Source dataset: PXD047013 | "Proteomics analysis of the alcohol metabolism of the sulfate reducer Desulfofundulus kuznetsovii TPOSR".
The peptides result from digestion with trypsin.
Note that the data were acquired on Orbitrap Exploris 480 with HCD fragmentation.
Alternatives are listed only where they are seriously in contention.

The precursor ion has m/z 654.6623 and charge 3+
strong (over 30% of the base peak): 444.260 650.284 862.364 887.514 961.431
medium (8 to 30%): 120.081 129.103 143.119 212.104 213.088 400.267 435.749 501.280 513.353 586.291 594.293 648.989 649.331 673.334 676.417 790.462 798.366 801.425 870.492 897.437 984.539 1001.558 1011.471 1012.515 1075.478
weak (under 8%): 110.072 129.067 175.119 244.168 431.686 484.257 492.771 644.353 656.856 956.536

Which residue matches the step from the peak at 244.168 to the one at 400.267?
The interval measures 156.099 and matches arginine (R), residue mass 156.101.

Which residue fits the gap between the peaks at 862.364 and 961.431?
The interval measures 99.067 and matches valine (V), residue mass 99.068.

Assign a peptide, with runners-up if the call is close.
{"KGM(+15.99)TTDPDVNPNYIRPK": 0.99}

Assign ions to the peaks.
244.168 -> y2+; 400.267 -> y3+; 513.353 -> y4+; 676.417 -> y5+; 790.462 -> y6+; 887.514 -> y7+; 444.260 -> y7++; 1001.558 -> y8+; 501.280 -> y8++; 656.856 -> y11++; 650.284 -> b6+; 862.364 -> b8+; 431.686 -> b8++; 961.431 -> b9+; 1075.478 -> b10+; 129.103 -> y1-H2O+; 870.492 -> y7-NH3+; 435.749 -> y7-NH3++; 984.539 -> y8-NH3+; 492.771 -> y8-NH3++; 798.366 -> b8-CH4SO+; 897.437 -> b9-CH4SO+; 648.989 -> p-NH3+++; 212.104 -> internal-NP; 213.088 -> internal-DP; 644.353 -> internal-PNYIR

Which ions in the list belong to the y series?
y2, y3, y4, y5, y6, y7, y8 and y11.

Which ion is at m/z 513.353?
m/z 513.353 is y4+: the last 4 residues (IRPK), charge 1+.

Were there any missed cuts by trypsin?
Cleavage did not occur after K1; the total is 1.

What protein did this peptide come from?
Adenylylsulfate reductase subunit A (SAMN02745219_03058, A0A1M6L506, Desulfofundulus thermosubterraneus), residues 486 to 502.